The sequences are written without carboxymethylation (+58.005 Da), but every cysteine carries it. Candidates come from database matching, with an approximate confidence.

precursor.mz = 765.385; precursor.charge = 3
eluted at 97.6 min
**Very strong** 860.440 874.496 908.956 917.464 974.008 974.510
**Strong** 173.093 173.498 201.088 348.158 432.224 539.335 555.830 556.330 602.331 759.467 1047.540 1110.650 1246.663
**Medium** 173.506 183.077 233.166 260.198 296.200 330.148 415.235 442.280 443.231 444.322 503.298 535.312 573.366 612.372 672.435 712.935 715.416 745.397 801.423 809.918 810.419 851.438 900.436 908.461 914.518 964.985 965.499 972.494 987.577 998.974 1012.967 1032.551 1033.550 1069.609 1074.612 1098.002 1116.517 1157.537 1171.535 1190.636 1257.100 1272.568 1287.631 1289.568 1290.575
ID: EAFLNTEDKGDSLDSVEALIK (0.99)
Molecular formula: C99H160N24O38
Ion assignments: 173.093 a2, 183.077 b2-H2O, 201.088 b2, 260.198 y2, 330.148 b3-H2O, 348.158 b3, 443.231 b4-H2O, 444.322 y4, 573.366 y5, 672.435 y6, 745.397 y14++, 759.467 y7, 809.918 y15++, 810.419 y15++ M+1, 851.438 y16-H2O++, 860.440 y16++, 874.496 y8, 908.461 y17-H2O++, 908.956 y17-NH3++, 917.464 y17++, 965.499 y18-NH3++, 974.008 y18++, 974.510 y18++ M+1, 987.577 y9, 1047.540 y19++, 1074.612 y10, 1246.663 y12, 1289.568 b12-H2O, 1290.575 b12-H2O M+1

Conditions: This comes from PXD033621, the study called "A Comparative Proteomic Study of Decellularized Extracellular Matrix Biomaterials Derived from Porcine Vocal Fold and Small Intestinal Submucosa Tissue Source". The sample was sourced from Sus scrofa. Vocal fold dECM made by NaCl lysis, nuclease and isopropanol washes, then cryomilling. Lysates run as a single stacking gel band, reduced with DTT, alkylated with iodoacetic acid, trypsin digested. Nano-LC C18 3 h gradient, Orbitrap Fusion, HCD top speed. Sample conditions: material: vocal fold; treatment: decellularized. The protease used was trypsin. The mass spectrometer was Orbitrap Fusion.